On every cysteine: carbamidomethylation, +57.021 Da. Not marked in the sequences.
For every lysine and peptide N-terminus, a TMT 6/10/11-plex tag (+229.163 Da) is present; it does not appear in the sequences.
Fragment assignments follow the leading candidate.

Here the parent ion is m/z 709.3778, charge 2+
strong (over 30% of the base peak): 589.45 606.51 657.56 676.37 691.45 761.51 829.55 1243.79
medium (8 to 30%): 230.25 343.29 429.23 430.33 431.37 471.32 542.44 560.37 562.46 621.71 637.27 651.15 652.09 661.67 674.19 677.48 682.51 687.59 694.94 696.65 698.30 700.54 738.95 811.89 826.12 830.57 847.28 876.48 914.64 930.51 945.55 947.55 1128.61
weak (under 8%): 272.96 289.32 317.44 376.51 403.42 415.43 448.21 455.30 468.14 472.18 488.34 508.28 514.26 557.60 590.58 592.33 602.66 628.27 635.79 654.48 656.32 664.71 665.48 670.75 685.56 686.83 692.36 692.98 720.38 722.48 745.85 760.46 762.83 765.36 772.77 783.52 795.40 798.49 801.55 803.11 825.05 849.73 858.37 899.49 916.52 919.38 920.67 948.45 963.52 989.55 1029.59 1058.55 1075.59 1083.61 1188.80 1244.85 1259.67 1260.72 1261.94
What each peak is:
589.45,y5
761.51,y7
876.48,y8
947.55,y9
1075.59,y10
343.29,b1
471.32,b2
542.44,b3
657.56,b4
829.55,b6
916.52,b7
1029.59,b8
1128.61,b9
1243.79,b10
930.51,y9-NH3
1058.55,y10-NH3
899.49,b7-NH3
801.55,a6
700.54,p-H2O 2+
472.18,b2 isotope
590.58,y5 isotope
830.57,b6 isotope
948.45,y9 isotope
1244.85,b10 isotope
Peptide candidates: {"LQAN[Deamidated]GDSLVDR": "99%"}
PTMs: deamidation on N4 | Formula: C56[13C]4H101N16[15N]O22 | Calculated mass: 1416.7412 Da | Precursor mass error: -0.1 ppm | Explained intensity: 46% | Bonds covered: 9 of 10 | Protein match: Collectin-12 (Colec12, Q8K4Q8) | Neutral mass: 1416.741 Da

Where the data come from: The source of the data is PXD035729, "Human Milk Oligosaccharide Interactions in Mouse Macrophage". organism=Mus musculus. Cleaved with trypsin. Fragmentation: CID. Fragment tolerance: 0.5 m/z.